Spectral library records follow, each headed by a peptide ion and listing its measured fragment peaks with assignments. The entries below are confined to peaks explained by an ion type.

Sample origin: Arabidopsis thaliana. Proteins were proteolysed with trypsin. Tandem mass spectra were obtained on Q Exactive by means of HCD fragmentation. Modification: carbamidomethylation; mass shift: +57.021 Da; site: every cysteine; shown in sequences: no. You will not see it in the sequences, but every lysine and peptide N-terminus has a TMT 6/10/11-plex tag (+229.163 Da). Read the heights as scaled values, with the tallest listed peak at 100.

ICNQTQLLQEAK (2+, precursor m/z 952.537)
230.170 100 tag ion
315.259 26 a1
343.253 33 b1
376.275 52 y1
447.312 35 y2
503.281 14 b2
576.354 23 y3
617.324 10 b3
704.413 31 y4
717.388 8 a4
745.395 22 b4
817.500 29 y5
846.429 18 b5
930.578 22 y6
943.529 21 precursor-H2O++
944.022 44 precursor-NH3++
974.489 32 b6
1041.616 7 y7-NH3
1058.626 12 y7
1087.577 41 b7
1159.678 17 y8
1200.675 25 b8
1328.697 13 b9
1401.781 7 y10
1457.755 13 b10
Estimated probability: 0.99

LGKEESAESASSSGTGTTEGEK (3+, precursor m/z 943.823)
230.168 88 tag ion
376.273 52 y1
505.310 26 y2
562.337 81 y3
651.868 36 b8++
691.377 39 y4
695.380 100 b9++
721.901 31 b10-H2O++
730.901 69 b10++
765.399 27 b11-H2O++
765.899 40 b11-NH3++
774.418 52 b11++
792.430 45 y5
808.917 30 b12-H2O++
852.446 35 b13-H2O++
852.930 32 b13-NH3++
861.445 32 b13++
889.955 37 b14++
937.822 95 precursor-H2O+++
938.145 78 precursor-NH3+++
940.464 26 b15++
950.491 57 y7
968.987 34 b16++
1108.556 52 y9
1195.599 32 y10
1282.624 30 y11
1369.675 42 y12
1389.764 27 b9
Estimated probability: 0.99

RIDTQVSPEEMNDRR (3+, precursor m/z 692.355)
166.113 42 y2++
175.119 71 y1
230.170 51 tag ion
307.694 27 b3++
331.219 24 y2
346.169 12 y5++
410.691 9 y6++
422.247 23 b5++
471.783 15 b6++
515.299 26 b7++
523.740 14 y8++
567.260 9 y9++
597.359 8 b3-NH3
614.386 17 b3
628.357 16 b9++
686.355 50 precursor-H2O+++
686.680 100 precursor-NH3+++
731.344 17 y12++
826.468 12 b5-NH3
827.467 12 b5-NH3 isotope
843.497 14 b5
872.924 18 b13++
950.966 21 b14++
1028.462 9 y8-H2O
1029.454 14 y8-NH3
Estimated probability: 0.99

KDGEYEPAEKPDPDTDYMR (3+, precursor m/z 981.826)
175.119 12 y1
230.170 18 tag ion
351.730 3 b2++
444.760 2 b4++
469.222 29 y3
570.345 3 KPD internal
587.426 4 b1
590.817 9 b6++
639.338 4 b7++
655.399 2 PAEK internal
685.296 31 y5
702.456 18 b2
733.860 9 y10++
739.382 3 b9++
860.521 2 a4
867.477 8 PAEKPD internal
882.428 15 y13++
888.520 5 b4
897.376 100 y7
918.011 26 b10++
966.527 2 b11++
975.822 5 precursor-H2O+++
976.161 11 precursor-NH3+++
1015.050 4 b12-H2O++
1024.050 90 b12++
1028.478 2 y15++
1051.583 3 b5
1109.454 13 y9
1121.526 6 y17++
1130.097 12 b14++
1152.622 3 a6
1179.022 2 y18++
1180.626 17 b6
1238.133 10 b16++
Estimated probability: 0.99